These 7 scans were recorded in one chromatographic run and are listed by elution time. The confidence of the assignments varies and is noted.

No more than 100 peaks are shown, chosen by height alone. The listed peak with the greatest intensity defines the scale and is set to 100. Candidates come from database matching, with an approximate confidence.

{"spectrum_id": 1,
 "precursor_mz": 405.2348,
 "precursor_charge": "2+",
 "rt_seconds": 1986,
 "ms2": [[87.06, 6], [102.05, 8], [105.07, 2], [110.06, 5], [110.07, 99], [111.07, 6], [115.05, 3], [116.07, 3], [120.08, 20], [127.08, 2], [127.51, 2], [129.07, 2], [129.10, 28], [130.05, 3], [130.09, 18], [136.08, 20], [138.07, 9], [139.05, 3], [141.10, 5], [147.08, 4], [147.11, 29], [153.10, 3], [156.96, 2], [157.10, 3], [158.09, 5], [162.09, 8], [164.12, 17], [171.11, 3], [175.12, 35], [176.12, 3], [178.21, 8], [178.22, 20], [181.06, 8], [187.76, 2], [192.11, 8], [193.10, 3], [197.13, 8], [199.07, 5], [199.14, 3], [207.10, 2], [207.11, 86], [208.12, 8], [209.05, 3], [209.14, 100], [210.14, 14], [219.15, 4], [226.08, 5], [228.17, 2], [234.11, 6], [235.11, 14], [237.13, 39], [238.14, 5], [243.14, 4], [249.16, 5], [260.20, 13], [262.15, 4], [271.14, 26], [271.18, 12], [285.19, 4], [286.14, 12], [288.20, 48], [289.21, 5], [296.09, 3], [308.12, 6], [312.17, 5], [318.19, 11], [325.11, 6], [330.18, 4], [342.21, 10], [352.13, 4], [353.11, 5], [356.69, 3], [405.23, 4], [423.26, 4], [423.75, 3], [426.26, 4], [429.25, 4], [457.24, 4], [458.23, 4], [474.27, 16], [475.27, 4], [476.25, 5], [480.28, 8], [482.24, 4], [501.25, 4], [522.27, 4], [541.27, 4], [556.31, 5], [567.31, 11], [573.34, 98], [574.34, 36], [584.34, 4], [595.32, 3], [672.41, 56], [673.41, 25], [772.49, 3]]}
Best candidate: HVVGEIR, medium
Fragment matches: 175.12 y1 | 288.20 y2 | 474.27 y4 | 573.34 y5 | 672.41 y6 | 237.13 b2 | 522.27 b5 | 158.09 y1-NH3 | 271.18 y2-NH3 | 457.24 y4-NH3 | 556.31 y5-NH3 | 318.19 b3-H2O | 209.14 a2 | 129.10 internal VG-CO | 157.10 internal VG | 199.14 internal VV | 286.14 internal VGE | 102.05 Imm-E | 110.07 Imm-H | 111.07 Imm-H+i | 176.12 y1+i | 210.14 a2+i | 238.14 b2+i | 289.21 y2+i | 475.27 y4+i | 574.34 y5+i | 673.41 y6+i

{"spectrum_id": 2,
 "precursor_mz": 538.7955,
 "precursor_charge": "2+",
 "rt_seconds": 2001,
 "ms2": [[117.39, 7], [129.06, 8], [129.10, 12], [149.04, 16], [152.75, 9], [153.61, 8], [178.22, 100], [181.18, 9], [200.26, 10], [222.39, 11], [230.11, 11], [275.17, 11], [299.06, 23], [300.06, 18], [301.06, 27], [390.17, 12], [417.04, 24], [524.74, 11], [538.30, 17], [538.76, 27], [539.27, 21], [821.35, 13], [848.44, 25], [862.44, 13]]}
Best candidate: none found

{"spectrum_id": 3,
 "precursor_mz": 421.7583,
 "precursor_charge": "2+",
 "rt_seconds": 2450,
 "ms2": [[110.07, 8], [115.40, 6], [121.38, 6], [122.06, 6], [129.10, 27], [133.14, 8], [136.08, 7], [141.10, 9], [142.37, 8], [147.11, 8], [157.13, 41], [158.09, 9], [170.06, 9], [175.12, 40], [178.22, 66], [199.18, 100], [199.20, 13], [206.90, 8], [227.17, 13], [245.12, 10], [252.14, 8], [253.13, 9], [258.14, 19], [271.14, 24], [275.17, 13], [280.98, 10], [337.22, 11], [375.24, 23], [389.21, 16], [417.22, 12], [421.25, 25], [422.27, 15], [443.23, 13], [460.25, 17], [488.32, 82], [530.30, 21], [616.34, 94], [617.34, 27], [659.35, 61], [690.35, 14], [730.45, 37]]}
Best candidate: LIGVANQK, fairly high
Fragment matches: 147.11 y1 | 275.17 y2 | 389.21 y3 | 460.25 y4 | 616.34 y6 | 227.17 b2 | 129.10 y1-H2O | 258.14 y2-NH3 | 443.23 y4-NH3 | 199.18 a2 | 617.34 y6+i

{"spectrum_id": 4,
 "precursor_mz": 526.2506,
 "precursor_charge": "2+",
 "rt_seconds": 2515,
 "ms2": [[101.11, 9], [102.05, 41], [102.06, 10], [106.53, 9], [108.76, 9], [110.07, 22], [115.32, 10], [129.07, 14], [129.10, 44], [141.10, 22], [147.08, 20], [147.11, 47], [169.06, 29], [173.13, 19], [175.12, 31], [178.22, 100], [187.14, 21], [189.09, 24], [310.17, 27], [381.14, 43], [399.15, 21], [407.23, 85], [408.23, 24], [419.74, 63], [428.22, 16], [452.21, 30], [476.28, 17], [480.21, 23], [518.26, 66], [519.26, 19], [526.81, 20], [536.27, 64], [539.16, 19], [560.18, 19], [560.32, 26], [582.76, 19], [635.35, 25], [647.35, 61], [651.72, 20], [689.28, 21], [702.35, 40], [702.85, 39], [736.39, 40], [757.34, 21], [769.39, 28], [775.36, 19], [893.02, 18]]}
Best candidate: EGETVEPYK, high
Fragment matches: 147.11 y1 | 310.17 y2 | 407.23 y3 | 536.27 y4 | 635.35 y5 | 736.39 y6 | 129.10 y1-H2O | 518.26 y4-H2O | 169.06 b2-H2O | 399.15 b4-H2O | 102.05 a1 | 101.11 Imm-K | 408.23 y3+i

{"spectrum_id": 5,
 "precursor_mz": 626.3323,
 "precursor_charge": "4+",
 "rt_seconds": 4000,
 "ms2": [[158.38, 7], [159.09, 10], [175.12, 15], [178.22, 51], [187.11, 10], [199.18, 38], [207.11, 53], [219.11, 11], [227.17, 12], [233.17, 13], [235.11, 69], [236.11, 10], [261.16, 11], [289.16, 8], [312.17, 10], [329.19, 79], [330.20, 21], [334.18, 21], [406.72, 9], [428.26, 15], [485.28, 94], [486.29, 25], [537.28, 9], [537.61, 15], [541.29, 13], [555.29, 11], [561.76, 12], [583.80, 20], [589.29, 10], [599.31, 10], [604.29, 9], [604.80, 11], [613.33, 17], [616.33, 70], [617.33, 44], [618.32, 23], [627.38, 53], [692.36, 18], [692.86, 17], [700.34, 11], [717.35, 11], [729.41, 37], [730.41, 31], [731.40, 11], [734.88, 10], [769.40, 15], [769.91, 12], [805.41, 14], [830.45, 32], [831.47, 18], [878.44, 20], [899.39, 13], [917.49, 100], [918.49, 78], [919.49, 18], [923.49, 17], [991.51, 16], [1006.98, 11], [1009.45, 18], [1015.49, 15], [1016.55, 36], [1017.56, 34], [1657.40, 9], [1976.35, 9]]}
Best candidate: unidentified
Part of the spectrum fits: AYVSTLMGVPGR (2+, m/z 625.83): 175.12 y1 | 235.11 b2 | 329.19 y3 | 334.18 b3 | 428.26 y4 | 485.28 y5 | 616.33 y6 | 729.41 y7 | 830.45 y8 | 917.49 y9

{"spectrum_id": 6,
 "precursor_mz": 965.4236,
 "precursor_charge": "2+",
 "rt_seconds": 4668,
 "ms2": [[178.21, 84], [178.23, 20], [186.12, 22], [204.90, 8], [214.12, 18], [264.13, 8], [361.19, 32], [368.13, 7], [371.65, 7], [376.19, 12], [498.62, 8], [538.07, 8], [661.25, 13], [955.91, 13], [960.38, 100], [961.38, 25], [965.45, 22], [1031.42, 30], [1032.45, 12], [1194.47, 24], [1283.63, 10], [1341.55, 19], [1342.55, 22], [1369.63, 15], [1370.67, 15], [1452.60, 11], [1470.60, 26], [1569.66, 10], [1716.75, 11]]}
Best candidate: not identified

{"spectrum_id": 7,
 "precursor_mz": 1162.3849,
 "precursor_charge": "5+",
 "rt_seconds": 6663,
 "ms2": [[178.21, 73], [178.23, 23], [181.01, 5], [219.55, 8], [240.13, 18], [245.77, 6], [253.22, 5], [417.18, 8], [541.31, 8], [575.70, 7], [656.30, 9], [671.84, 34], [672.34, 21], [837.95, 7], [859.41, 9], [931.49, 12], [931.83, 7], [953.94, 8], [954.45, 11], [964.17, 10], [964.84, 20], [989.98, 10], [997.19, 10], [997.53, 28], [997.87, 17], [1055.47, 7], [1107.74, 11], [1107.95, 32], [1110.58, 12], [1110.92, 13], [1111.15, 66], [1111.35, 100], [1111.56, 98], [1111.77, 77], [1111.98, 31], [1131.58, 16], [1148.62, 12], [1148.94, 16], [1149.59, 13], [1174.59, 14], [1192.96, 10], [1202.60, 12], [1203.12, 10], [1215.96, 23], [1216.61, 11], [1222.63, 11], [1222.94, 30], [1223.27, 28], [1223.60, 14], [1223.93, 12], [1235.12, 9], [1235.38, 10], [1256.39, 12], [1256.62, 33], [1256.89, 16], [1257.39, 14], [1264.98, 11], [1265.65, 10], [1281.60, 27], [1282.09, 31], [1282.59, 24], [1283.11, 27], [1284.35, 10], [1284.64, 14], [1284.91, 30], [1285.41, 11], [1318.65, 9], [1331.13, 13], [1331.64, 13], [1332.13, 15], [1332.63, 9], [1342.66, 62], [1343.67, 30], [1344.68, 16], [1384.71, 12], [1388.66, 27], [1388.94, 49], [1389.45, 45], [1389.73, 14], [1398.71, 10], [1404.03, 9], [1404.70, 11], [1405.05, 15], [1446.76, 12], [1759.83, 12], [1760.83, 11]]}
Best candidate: no confident match

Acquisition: Organism of origin: Homo sapiens. The sample: strain: HEK293T; material: cells; genotype: mysterin RING finger and ATPase mutant (H4014N/K2426A/K2775A) overexpression; extract: K-ε-GG ubiquitin remnant peptide enrichment. The proteins underwent trypsin digestion. Setup: Orbitrap Fusion Lumos, HCD.